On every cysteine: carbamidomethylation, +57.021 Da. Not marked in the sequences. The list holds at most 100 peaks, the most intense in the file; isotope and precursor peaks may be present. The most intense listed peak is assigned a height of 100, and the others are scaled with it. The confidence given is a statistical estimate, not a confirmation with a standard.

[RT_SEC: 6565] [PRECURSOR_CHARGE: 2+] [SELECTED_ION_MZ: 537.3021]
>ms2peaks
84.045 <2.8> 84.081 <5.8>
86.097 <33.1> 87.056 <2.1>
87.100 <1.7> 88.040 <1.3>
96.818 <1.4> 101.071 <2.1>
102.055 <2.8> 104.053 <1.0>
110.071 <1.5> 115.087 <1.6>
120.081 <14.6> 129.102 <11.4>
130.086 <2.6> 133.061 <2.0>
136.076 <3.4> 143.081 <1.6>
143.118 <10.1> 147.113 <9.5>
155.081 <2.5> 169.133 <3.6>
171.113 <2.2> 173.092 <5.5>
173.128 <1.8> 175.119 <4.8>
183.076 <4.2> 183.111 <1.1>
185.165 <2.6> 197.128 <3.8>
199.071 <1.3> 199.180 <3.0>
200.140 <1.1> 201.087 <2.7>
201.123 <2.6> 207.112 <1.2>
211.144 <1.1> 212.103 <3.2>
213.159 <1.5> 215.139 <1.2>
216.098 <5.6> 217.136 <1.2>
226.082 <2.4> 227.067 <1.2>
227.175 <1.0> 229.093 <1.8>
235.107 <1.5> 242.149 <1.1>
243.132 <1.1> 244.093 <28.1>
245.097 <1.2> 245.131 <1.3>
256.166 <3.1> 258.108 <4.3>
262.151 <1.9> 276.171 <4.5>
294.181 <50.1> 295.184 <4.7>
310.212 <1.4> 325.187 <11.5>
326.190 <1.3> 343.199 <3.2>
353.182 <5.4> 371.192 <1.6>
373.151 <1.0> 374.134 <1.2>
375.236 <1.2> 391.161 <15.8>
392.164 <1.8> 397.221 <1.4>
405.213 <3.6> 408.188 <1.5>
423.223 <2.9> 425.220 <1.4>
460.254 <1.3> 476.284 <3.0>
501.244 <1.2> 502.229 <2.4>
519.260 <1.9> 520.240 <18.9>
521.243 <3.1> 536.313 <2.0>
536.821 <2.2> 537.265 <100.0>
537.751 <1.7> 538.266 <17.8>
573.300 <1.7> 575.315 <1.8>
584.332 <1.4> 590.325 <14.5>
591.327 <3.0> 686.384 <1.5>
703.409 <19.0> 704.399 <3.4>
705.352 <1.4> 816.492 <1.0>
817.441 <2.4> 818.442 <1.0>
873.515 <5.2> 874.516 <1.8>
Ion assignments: 175.12 [y1], 262.15 [y2], 375.24 [y3], 476.28 [y4], 590.33 [y5], 703.41 [y6], 816.49 [y7], 873.52 [y8], 201.09 [b2], 258.11 [b3], 371.19 [b4], 573.30 [y5-NH3], 686.38 [y6-NH3], 343.20 [y6-H2O^2], 183.08 [b2-H2O], 353.18 [b4-H2O], 102.06 [a1], 173.09 [a2], 242.15 [AGI internal], 84.05 [imm(E-H2O)], 86.10 [imm(L/I)], 87.06 [imm(N)], 87.10 [imm(L/I) iso1], 591.33 [y5 iso1], 874.52 [y8 iso1]
Candidate sequences: {"EAGIINTLSR": "99%"}
Formula: C45H80N14O16
Calculated monoisotopic mass: 1072.5877 Da
Precursor error: +1.8 ppm
Share of listed intensity explained: 23%
Neutral mass: 1072.590 Da
Specificity: one end was not made by the enzyme

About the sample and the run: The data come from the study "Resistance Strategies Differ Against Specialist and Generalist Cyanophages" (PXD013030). Conditions of this sample: organism: Synechococcus; treatment: uninfected. Proteolysis was carried out with trypsin. Fragmentation: HCD; instrument: Q Exactive.